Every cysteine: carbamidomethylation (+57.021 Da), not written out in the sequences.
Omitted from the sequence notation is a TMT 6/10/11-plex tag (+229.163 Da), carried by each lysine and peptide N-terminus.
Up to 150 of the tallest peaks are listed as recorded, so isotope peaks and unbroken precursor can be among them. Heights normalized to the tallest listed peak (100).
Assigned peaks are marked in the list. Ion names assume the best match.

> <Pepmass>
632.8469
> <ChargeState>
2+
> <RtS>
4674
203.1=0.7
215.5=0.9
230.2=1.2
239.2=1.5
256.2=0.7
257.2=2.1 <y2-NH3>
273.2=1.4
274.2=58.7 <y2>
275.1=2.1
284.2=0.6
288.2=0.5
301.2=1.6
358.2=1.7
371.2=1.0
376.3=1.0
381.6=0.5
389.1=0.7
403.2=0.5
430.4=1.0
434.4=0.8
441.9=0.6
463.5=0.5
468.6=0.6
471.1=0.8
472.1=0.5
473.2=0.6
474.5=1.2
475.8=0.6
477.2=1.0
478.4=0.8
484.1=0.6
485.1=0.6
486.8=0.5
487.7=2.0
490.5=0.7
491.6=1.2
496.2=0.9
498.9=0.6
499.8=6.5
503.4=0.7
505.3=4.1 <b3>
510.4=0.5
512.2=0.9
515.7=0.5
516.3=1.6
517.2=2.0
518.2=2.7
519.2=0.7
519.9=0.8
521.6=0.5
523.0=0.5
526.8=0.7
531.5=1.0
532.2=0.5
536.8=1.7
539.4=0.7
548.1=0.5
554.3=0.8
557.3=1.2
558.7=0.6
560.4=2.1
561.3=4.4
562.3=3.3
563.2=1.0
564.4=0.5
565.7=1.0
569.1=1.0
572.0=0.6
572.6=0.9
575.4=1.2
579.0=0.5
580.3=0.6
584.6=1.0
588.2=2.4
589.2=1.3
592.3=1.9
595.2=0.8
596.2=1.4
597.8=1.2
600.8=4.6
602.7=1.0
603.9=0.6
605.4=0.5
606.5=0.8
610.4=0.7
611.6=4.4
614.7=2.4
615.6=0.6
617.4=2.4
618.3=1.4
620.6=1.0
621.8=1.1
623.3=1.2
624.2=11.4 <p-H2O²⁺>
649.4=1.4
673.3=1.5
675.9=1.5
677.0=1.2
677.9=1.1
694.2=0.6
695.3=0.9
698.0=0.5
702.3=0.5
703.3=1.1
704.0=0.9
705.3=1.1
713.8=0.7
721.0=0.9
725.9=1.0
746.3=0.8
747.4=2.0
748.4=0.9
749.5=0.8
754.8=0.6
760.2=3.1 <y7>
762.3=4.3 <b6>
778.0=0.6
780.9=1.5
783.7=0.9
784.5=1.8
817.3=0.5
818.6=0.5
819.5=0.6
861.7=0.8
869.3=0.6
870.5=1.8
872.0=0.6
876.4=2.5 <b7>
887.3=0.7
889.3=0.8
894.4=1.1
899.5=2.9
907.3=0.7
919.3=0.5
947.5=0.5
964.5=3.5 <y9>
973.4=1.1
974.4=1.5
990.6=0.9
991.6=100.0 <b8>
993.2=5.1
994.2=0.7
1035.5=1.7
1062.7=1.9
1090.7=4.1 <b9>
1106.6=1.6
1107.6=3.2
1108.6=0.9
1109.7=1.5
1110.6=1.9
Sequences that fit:
1. AGFSGLNDVR (99%)
Calculated monoisotopic mass: 1263.6774 Da
Precursor mass error: +1.4 ppm
Matched intensity: 54%
Backbone bonds with an ion: 6 of 9
Source protein: alpha-1,2-Mannosidase (PAPYR_5169, A0ABQ8UKF1)
Residues: 173-182
Precursor neutral mass: 1263.679 Da
Order not shown by the fragments: G2-F3, S4-L6

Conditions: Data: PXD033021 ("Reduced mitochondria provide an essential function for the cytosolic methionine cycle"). Species: Paratrimastix pyriformis. Conditions of this sample: material: cells; tmt channels: differential centrifugation subcellular fractions (LOPIT). Digestion of the proteins employed trypsin. Instrument = Orbitrap Fusion; fragmentation = CID. MS2 resolution: low (0.5 m/z tolerance).